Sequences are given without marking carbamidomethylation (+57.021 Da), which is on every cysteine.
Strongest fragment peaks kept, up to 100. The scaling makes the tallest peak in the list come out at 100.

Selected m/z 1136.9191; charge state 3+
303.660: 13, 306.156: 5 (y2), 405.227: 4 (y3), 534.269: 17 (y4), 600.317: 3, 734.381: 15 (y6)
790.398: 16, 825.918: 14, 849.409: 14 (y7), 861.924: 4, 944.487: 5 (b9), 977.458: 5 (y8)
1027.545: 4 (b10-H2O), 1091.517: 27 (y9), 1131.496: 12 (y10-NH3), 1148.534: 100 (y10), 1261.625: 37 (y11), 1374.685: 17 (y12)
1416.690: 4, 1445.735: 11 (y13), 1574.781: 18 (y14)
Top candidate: IVSQTTSNLTTAAQYAAIEALIGNQDTVEVMR, fairly high
Formula: C145H242N40O52S
Monoisotopic mass: 3407.7242 Da
Matched intensity: 84%
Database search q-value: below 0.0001
Protein match: Asparagine--oxo-acid transaminase (aspB, Q8DTM1)
Position in protein: 264-295
Measured neutral mass: 3407.735 Da

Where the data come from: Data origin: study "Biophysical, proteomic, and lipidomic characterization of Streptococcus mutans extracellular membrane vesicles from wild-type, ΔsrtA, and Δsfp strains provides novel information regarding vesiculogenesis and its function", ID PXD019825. Sample from Streptococcus mutans serotype C. The sample: material: cytoplasmic membrane; medium: Terleckyj defined medium; genotype: wild type. Protease for the digest: trypsin. MS instrument: Q Exactive HF.